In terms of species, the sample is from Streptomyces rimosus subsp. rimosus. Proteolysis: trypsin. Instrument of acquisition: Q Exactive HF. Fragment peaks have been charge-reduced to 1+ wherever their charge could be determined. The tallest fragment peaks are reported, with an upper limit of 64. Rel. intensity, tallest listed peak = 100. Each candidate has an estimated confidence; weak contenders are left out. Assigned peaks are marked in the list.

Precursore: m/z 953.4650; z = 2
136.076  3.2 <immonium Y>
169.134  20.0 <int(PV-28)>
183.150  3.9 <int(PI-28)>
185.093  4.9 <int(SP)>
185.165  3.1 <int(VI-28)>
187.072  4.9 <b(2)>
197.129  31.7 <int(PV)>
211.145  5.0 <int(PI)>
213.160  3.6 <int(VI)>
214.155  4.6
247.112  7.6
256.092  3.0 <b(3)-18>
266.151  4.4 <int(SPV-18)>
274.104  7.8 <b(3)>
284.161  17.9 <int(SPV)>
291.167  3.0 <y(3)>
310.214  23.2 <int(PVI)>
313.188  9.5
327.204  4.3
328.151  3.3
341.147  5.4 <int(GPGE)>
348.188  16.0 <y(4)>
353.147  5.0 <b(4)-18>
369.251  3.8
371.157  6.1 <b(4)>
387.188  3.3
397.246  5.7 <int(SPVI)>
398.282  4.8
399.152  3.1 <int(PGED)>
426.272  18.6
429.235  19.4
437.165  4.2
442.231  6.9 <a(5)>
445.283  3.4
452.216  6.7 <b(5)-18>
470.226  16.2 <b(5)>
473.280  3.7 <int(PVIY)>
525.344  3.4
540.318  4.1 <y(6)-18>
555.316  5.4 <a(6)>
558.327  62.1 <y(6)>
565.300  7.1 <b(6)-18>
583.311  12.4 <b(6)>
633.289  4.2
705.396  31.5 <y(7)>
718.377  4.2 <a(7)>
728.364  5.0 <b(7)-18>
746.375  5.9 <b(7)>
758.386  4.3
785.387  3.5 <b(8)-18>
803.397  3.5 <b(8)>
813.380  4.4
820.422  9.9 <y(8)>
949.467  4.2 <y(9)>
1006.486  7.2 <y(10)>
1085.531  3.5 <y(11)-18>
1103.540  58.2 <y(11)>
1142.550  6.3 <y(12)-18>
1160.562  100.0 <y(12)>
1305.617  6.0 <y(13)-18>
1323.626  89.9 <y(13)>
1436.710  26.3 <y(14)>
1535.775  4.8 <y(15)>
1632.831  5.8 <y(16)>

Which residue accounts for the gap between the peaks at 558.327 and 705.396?
The two peaks differ by 147.069; this matches phenylalanine (F), residue mass 147.068.

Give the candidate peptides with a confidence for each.
  GESPVIYGPGEDFPIGGSK (prob. 99%)

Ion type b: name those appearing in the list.
b2, b3, b4, b5, b6, b7 and b8.